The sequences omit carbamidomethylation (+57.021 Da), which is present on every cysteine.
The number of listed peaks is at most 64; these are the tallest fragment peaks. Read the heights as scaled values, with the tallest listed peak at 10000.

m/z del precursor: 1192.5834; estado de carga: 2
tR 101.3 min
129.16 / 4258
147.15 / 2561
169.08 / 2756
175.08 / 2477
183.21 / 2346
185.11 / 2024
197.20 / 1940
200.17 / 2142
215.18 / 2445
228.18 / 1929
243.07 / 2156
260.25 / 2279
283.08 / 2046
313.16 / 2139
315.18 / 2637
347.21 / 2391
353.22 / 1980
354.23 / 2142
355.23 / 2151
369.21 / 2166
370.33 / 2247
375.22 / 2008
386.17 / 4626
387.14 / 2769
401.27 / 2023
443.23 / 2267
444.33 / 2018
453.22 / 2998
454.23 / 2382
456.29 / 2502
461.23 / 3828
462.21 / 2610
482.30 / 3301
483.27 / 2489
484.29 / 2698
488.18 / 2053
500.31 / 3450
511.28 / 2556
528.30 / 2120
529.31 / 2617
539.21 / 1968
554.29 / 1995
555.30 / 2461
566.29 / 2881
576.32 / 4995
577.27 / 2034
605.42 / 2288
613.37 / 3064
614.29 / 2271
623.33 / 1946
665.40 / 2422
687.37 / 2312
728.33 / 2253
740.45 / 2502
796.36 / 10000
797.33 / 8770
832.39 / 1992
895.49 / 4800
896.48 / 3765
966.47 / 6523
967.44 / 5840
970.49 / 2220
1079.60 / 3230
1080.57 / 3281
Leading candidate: AGN[+0.9840]GLGGLSTM[+15.9949]LSEIAVGYDNSLK - probable, 90%
Molecular formula: C101H166N26O38S
Share of listed intensity explained: 37%
Neutral mass: 2383.152 Da
Order not shown by the fragments: A1-G7, L8-S9, T10-E14, G18-Y19
Interpreted peaks: 129.16 b2 or y1-H2O; 147.15 y1; 260.25 y2; 283.08 b4-H2O; 347.21 y3; 443.23 a6 or y4-H2O; 453.22 b6-H2O; 461.23 y4; 500.31 a7; 511.28 b7-NH3; 528.30 b7; 576.32 y5; 577.27 y5 M+1; 613.37 a8; 623.33 b8-H2O; 728.33 b9; 796.36 y7; 895.49 y8; 966.47 y9; 1079.60 y10

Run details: Species: Salmonella phage SPN3US. Sample details: material: cells; medium: M9CA medium with glucose. Cleaved with trypsin. Note that the instrument was Orbitrap Fusion Lumos. MS2 resolution: low (0.5 m/z tolerance).